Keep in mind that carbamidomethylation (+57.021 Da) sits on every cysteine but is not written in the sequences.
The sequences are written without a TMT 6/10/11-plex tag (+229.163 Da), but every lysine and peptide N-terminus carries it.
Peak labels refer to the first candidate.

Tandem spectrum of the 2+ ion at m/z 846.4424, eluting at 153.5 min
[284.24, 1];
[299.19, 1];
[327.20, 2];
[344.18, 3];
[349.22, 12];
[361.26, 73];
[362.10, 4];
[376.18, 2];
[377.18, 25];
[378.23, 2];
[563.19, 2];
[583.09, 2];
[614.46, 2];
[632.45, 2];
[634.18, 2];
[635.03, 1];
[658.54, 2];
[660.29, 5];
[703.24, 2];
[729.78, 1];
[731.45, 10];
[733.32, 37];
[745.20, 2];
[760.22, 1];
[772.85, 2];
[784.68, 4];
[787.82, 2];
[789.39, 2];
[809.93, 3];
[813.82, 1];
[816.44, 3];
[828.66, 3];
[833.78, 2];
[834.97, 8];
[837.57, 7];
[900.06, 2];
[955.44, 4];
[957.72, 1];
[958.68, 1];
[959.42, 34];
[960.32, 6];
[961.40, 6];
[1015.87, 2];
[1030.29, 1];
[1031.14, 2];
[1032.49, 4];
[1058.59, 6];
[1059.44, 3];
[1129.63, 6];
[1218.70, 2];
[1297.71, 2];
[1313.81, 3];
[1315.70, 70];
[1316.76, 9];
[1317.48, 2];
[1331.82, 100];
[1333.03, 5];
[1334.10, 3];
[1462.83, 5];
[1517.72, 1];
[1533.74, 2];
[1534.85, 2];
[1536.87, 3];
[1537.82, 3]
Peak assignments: y2 = 361.26, y4 = 563.19, y6 = 733.32, y8 = 961.40, y9 = 1032.49, y11 = 1315.70, b1 = 377.18, b3 = 660.29, b4 = 731.45, b6 = 959.42, b7 = 1058.59, b8 = 1129.63, b10 = 1331.82, b11 = 1517.72, y2-NH3 = 344.18, y11-H2O = 1297.71, b10-H2O = 1313.81, a1 = 349.22, a3 = 632.45, a5 = 816.44, precursor-H2O(2+) = 837.57, y2 isotope = 362.10, b1 isotope = 378.23, b6 isotope = 960.32, b7 isotope = 1059.44, y11 isotope = 1316.76
ID: FPWALDVASDWR
Confidence: 99%
Monoisotopic mass: 1690.8670 Da | Mass error: +1.9 ppm | Matched intensity: 83% | Source protein: Uncharacterized protein (PAPYR_2206, A0ABQ8UPT8) | Position in protein: 5-16 | Protein's organism: Paratrimastix pyriformis | Measured neutral mass: 1690.870 Da | Order taken from the database: P2-W3, L5-D6, S9-D10

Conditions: Sample from Paratrimastix pyriformis. Recorded for this sample: material: cells; tmt channels: differential centrifugation subcellular fractions (LOPIT). Digestion protease: trypsin. Run on Orbitrap Fusion, fragmented with CID. Expect fragment mass errors of up to 0.5 m/z.